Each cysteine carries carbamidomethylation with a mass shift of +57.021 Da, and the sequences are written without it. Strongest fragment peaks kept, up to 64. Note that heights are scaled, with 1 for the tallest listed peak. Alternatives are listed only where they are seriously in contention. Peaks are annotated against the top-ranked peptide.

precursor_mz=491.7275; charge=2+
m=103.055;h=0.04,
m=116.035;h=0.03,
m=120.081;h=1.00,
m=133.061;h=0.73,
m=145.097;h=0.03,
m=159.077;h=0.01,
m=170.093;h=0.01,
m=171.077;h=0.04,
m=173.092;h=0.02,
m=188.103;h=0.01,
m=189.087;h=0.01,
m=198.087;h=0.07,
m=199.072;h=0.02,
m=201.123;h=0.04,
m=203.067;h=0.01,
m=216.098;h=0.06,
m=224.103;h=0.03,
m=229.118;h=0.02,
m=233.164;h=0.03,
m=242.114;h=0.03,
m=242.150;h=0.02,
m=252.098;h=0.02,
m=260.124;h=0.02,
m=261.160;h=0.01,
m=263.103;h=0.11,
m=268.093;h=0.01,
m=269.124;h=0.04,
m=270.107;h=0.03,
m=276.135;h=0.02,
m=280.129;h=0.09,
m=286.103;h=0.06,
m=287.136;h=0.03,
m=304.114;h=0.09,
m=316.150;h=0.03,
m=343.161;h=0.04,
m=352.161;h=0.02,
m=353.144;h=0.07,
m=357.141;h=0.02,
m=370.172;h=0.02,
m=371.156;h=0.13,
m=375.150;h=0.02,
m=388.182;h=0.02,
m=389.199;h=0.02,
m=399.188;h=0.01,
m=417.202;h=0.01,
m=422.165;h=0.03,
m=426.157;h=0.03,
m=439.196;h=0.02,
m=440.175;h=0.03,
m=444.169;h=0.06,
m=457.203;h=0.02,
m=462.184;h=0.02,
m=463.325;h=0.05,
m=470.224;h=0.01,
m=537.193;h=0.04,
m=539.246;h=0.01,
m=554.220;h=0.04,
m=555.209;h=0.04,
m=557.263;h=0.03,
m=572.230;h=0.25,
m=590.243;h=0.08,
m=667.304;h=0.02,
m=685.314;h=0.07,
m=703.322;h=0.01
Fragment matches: y1+ 133.061, y2+ 280.129, b2+ 216.098, b3+ 287.136, b4+ 388.182, b6+ 590.243, b7+ 703.322, y1-NH3+ 116.035, y2-NH3+ 263.103, b2-H2O+ 198.087, b2-NH3+ 199.072, b3-H2O+ 269.124, b3-NH3+ 270.107, b4-H2O+ 370.172, b4-NH3+ 371.156, b5-H2O+ 457.203, b6-H2O+ 572.230, b7-H2O+ 685.314, a2+ 188.103, AT-CO internal 145.097, SA internal 159.077, TS-H2O internal 171.077, AT internal 173.092, TS internal 189.087, DL-CO internal 201.123, SD internal 203.067, DL internal 229.118, LF-CO internal 233.164, SAT-H2O internal 242.114, SAT internal 260.124, LF internal 261.160, TSD-H2O internal 286.103, TSD internal 304.114, SDL internal 316.150, ATSD internal 375.150, immonium F 120.081
Possible peptides: {"QSATSDLFN": "confident"}
PTMs: none
Chemical formula: C41H63N11O17
Precursor error: +0.1 ppm
Intensity explained: 81%
Source protein: Carbohydrate binding domain cbm49 protein (ACA1_245650, L8GK98)
Position in protein: 235-243
Protein's organism: Acanthamoeba castellanii
Precursor neutral mass: 981.440 Da
Specificity: one end was not made by the enzyme

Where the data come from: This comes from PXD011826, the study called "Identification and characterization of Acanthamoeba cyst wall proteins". The sample analysed here came from Acanthamoeba castellanii str. Neff. The digesting enzyme was trypsin.